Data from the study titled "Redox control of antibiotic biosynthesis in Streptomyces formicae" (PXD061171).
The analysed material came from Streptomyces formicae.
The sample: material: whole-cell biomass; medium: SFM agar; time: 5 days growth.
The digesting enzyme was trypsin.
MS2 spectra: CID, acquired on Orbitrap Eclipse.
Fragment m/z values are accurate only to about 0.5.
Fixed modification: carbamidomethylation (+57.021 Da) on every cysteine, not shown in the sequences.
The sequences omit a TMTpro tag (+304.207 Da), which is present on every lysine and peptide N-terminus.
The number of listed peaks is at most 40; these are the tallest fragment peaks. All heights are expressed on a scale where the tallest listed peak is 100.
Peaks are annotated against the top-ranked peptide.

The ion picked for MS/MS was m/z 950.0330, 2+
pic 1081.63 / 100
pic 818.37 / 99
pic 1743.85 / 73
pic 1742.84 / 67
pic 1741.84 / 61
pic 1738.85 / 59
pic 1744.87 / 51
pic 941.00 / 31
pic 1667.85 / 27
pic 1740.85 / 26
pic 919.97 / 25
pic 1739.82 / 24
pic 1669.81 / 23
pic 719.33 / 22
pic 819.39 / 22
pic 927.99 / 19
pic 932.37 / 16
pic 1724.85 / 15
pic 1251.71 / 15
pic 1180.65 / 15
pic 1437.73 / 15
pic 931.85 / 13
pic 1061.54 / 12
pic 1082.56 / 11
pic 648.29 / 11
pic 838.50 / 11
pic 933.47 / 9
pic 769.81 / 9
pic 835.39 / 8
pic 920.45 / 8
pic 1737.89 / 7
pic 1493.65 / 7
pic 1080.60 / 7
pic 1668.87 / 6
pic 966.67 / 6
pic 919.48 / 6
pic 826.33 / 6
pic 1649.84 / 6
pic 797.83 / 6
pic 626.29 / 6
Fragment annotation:
- 648.29: y(5)
- 719.33: y(6) +A
- 818.37: y(7) +V
- 1061.54: y(9) +QD
- 1493.65: y(10) +K
- 838.50: b(2) +TK
- 966.67: b(3) +Q
- 1081.63: b(4) +D
- 1180.65: b(5) +V
- 1251.71: b(6) +A
- 626.29: b(6)²⁺
- 1437.73: b(7) +W
- 769.81: b(8)²⁺ +T
- 1667.85: b(9) +E
- 1724.85: b(10) +G
- 1649.84: b(9)-H2O
- 941.00: prec-H2O²⁺
- 819.39: y(7) isotope
- 1082.56: b(4) isotope
- 1668.87: b(9) isotope
Ranked matches:
1) TKQDVAWTEGR (prob. 99%)
PTMs: only the fixed ones | Elemental formula: C71[13C]14H137N19[15N]4O25 | Theoretical neutral mass: 1898.0507 Da | Bonds covered: 10 of 10 | Species: Streptomyces formicae | Measured neutral mass: 1898.051 Da | Residues the ladder does not order: none